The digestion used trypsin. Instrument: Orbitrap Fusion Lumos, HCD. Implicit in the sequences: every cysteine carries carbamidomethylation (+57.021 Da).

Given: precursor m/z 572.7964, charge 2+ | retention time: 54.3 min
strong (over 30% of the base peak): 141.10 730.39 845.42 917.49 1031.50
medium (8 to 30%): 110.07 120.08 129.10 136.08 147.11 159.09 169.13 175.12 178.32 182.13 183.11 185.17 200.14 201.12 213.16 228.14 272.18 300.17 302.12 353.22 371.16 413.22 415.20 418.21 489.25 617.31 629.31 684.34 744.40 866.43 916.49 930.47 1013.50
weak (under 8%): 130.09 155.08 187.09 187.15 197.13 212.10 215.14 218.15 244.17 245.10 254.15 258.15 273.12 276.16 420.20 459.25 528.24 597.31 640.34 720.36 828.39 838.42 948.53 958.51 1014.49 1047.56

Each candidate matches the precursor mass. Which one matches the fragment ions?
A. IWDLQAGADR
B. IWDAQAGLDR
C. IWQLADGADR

Chosen: A (IWDLQAGADR). b and y ions matched in the spectrum: 9 for A, 6 for B and 5 for C.

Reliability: 99%
Matched peaks:
159.09,Imm-W
175.12,y1
272.18,a2
273.12,y2-NH3
300.17,b2
415.20,b3
418.21,y4
489.25,y5
617.31,y6
730.39,y7
828.39,y8-NH3
838.42,b8-NH3
845.42,y8
1013.50,y9-H2O
1014.49,y9-NH3
1031.50,y9